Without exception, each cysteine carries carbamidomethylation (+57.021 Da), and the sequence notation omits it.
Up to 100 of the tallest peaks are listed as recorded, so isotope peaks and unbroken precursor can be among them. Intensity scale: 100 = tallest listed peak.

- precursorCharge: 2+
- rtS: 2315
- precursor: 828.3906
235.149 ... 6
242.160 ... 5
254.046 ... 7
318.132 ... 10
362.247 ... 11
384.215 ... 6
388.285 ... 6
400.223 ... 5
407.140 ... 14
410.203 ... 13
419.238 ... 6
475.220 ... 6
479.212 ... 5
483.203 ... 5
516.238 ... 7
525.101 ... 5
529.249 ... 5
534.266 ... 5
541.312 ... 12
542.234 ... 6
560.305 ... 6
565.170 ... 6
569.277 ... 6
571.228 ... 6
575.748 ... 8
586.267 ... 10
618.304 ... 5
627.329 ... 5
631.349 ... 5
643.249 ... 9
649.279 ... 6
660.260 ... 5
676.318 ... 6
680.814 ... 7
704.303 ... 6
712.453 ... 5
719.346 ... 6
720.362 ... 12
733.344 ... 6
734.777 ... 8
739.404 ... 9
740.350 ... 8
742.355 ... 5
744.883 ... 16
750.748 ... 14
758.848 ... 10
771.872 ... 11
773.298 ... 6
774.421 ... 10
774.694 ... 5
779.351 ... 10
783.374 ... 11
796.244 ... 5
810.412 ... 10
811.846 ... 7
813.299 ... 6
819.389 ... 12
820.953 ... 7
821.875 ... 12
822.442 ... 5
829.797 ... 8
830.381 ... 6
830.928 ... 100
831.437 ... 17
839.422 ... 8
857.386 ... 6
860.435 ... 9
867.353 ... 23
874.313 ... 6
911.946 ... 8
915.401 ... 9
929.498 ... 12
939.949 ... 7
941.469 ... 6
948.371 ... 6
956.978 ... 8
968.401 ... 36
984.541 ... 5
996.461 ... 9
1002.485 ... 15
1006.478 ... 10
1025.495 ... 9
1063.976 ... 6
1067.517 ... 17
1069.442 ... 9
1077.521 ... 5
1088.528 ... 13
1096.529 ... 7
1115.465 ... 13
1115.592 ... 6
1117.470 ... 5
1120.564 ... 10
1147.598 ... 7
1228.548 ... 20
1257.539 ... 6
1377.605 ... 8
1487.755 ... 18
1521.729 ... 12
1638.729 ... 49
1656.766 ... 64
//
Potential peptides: {"GAGEILFTSMDNDGTK": "strong"}
Mods: none
Monoisotopic mass: 1654.7509 Da
Share of listed intensity explained: 11%
Source protein: Imidazole glycerol phosphate synthase subunit HisF (hisF, A5FFX6)
Protein positions: 164-179
Protein's organism: Flavobacterium johnsoniae
Precursor neutral mass: 1654.767 Da
Stretches of unproven order: G1-I5, S9-M10, D11-K16
Marked peaks: 410.203 b(5)-H2O; 516.238 y(5)-H2O; 649.279 y(6); 867.353 y(8); 968.401 y(9); 1115.465 y(10); 1228.548 y(11)

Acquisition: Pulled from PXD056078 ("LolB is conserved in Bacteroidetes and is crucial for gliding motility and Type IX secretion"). The sample material stems from Flavobacterium johnsoniae. The enzyme used for digestion was trypsin. Mass spectrometer used: timsTOF Pro.